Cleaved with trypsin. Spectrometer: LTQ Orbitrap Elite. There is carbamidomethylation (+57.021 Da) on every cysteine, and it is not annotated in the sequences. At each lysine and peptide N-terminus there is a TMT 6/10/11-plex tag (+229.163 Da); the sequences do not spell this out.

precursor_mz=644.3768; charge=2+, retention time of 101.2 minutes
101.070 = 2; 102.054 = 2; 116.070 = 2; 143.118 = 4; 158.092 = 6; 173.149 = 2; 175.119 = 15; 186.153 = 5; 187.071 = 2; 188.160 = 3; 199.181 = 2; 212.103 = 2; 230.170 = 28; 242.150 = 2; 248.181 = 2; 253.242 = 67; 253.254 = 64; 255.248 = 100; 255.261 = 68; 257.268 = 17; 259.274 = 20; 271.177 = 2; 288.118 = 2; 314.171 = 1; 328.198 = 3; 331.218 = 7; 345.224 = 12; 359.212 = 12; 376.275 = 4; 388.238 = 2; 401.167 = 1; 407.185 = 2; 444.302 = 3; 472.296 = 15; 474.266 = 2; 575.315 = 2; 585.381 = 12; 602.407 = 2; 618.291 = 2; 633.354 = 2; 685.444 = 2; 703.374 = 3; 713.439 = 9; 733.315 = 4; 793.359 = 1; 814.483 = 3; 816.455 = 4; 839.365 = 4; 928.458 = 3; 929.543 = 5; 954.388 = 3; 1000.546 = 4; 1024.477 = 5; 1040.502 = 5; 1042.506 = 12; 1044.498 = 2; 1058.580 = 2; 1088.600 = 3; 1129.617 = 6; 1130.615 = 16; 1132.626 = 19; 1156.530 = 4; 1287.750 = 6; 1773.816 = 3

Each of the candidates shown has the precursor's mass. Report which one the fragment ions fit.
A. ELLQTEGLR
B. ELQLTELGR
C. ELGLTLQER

A, ELLQTEGLR. Counting the matched b and y ions gives 13 for A, 10 for B and 5 for C.

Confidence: 0.99
Ion assignments: 230.170 [tag ion], 175.119 [y1+], 472.296 [b2+], 585.381 [b3+], 359.212 [b1+], 345.224 [y3+], 713.439 [b4+], 331.218 [a1+], 1287.750 [precursor+], 158.092 [y1-NH3+], 929.543 [y8+], 816.455 [y7+], 1000.546 [b7+], 328.198 [y3-NH3+], 703.374 [y6+], 444.302 [a2+], 814.483 [b5+], 474.266 [y4+], 685.444 [a4+], 575.315 [y5+], 271.177 [y2-NH3+], 102.054 [imm(E)], 101.070 [imm(Q)]